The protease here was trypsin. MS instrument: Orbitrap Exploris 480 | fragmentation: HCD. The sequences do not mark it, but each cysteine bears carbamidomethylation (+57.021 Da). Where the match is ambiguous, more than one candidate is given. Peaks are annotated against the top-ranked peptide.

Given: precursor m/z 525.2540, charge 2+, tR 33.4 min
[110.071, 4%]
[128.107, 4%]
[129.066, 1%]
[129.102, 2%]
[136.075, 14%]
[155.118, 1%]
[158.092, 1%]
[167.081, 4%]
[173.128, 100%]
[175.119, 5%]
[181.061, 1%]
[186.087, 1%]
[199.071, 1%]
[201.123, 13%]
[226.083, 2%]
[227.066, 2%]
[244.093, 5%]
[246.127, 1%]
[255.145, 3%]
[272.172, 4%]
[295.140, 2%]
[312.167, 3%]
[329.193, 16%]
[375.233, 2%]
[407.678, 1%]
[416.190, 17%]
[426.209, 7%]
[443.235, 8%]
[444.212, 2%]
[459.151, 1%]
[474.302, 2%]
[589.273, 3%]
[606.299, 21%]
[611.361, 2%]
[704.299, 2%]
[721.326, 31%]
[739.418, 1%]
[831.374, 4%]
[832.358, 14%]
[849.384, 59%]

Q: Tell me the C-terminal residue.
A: Arginine, i.e. R.

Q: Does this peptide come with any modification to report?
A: No.

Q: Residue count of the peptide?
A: Residues: 9.

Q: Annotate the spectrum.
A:
136.08 → Y immonium
158.09 → y1-NH3
173.13 → a2
175.12 → y1
201.12 → b2
244.09 → internal-QD
255.15 → y2-NH3
272.17 → y2
295.14 → y5-NH3^2
312.17 → y3-NH3
329.19 → y3
416.19 → y7-H2O^2
426.21 → y4-NH3
443.24 → y4
444.21 → b4
606.30 → y5
831.37 → y7-H2O
832.36 → y7-NH3
849.38 → y7

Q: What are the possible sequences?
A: {"SIQDYNGPR": "99%"}

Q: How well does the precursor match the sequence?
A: The theoretical value, m/z 525.2542, yields a relative error of -0.3 ppm.